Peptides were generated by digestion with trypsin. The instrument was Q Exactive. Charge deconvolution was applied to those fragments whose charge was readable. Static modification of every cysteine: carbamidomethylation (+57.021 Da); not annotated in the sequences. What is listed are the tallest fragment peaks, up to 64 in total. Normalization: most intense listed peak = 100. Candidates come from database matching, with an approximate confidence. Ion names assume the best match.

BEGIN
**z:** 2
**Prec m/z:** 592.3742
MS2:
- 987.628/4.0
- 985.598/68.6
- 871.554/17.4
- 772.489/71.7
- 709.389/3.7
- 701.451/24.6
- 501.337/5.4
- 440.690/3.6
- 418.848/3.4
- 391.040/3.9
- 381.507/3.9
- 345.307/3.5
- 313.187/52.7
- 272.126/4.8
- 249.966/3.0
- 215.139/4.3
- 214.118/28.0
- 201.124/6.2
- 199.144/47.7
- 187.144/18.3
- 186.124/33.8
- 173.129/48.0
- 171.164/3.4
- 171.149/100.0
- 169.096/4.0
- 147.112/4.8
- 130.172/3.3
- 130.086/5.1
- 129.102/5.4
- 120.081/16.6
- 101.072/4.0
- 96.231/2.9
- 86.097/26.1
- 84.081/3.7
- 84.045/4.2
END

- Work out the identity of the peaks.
  y1	147.112
y5	501.337
y7	701.451
y8	772.489
y9	871.554
y10	985.598
b2	199.144
b3	313.187
y1-H2O	129.102
y1-NH3	130.086
a2	171.149
internal SL-CO	173.129
internal VN-CO	186.124
internal SL	201.124
internal VN	214.118
imm(K-NH3)	84.081
imm(L/I)	86.097

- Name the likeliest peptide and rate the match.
  * VVNVASLAGLLK | 99%

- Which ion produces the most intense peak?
  m/z 171.149 is a2: the first 2 residues (VV), charge 1+, minus CO.

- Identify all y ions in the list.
  y1, y5, y7, y8, y9 and y10.

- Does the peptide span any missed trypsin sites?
  Missed sites: 0.

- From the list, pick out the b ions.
  b2 and b3.